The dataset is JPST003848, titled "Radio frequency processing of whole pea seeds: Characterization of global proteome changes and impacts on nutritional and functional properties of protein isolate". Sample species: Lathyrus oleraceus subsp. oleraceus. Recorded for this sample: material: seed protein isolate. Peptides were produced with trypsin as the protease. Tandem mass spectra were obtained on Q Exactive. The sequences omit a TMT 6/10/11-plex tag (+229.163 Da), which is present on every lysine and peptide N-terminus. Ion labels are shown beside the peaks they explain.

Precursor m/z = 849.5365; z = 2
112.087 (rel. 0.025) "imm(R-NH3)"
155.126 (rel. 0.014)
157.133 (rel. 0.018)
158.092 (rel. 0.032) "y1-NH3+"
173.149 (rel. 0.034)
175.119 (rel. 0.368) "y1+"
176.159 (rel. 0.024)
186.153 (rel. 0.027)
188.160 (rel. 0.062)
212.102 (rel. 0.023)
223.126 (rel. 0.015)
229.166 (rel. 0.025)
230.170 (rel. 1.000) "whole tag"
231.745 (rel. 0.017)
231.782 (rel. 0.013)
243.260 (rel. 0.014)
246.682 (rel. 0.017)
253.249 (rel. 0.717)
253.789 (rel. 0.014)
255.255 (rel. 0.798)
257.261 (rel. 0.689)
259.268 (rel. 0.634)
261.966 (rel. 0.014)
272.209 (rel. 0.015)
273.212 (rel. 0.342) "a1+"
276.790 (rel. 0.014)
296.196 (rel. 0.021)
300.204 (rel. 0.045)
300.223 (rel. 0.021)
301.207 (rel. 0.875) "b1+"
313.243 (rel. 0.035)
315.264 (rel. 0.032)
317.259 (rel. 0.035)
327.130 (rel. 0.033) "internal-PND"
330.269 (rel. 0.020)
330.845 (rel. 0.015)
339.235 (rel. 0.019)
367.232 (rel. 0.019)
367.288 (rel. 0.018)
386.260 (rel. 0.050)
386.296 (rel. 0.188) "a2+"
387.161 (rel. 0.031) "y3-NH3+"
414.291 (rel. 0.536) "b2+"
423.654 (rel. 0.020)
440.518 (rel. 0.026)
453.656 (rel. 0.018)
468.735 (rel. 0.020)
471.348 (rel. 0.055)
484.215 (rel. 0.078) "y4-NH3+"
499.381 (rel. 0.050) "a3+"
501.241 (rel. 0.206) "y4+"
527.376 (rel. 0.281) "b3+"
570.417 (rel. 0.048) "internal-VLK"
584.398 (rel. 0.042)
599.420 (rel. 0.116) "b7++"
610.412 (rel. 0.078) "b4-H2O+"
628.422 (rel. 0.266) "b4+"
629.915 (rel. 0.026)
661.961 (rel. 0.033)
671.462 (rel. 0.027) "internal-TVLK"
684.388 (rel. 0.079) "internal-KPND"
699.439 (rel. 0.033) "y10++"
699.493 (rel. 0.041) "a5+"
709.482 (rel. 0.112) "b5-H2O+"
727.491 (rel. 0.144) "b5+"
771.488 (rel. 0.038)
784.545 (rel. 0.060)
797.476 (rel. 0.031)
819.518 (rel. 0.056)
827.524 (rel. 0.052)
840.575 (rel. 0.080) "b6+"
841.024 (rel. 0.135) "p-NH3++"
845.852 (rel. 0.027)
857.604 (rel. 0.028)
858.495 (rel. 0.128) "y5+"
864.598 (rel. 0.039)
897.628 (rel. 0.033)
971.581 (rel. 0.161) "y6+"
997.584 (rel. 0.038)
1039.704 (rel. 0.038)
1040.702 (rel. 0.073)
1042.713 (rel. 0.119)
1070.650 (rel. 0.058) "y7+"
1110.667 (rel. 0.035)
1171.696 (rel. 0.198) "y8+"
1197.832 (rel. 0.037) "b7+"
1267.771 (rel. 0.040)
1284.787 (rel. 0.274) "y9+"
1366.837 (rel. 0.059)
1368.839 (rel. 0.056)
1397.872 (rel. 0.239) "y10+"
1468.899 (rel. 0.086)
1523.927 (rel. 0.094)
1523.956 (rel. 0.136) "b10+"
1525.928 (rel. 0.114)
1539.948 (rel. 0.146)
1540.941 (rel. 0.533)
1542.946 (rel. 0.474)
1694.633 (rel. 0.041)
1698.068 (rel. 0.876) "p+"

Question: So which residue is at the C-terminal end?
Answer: That is arginine (R).

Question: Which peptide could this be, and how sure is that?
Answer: AILTVLKPNDR [99%]

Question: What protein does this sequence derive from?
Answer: Cupin type-1 domain-containing protein (KIW84_050650, A0A9D5AEW2, Pisum sativum), residues 104 to 114; the same sequence is also encoded elsewhere (other genes: 3).